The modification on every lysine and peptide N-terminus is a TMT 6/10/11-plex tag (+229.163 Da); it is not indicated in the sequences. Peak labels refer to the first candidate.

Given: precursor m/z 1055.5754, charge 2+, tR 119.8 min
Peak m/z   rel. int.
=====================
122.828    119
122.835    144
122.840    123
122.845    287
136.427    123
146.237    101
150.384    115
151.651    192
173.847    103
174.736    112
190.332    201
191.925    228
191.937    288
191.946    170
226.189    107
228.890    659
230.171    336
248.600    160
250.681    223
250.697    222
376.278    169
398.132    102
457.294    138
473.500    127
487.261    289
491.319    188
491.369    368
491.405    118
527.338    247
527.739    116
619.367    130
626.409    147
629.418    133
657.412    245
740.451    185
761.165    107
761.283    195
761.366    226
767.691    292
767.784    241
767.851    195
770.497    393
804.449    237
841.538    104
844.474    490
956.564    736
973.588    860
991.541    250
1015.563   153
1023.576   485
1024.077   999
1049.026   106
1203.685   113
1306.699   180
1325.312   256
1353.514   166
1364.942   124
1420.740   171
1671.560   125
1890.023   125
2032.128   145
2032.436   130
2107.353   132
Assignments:
* 1024.077 = precursor-CH4SO++ isotope
* 844.474 = y5+
* 1023.576 = precursor-CH4SO++
* 230.171 = tag ion
* 991.541 = y6+
* 527.338 = b3-CH4SO+
* 804.449 = b5+
* 740.451 = b5-CH4SO+
* 1306.699 = y9+
* 1420.740 = y10+
* 376.278 = y1+
* 626.409 = b4-CH4SO+
* 619.367 = y3+
Putative IDs:
* TM[Oxidation]LVNPAFFPQNEK: high, 90%
Calculated mass: 2109.1334 Da
Explained intensity: 28%
Backbone bonds with an ion: 6 of 13
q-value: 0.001
Neutral mass: 2109.136 Da
Order taken from the database: T1-V4, P6-F8, P10-Q11, N12-E13

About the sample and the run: The sample comes from Lacticaseibacillus rhamnosus. Protein digestion was performed with trypsin. Fragmentation method: HCD.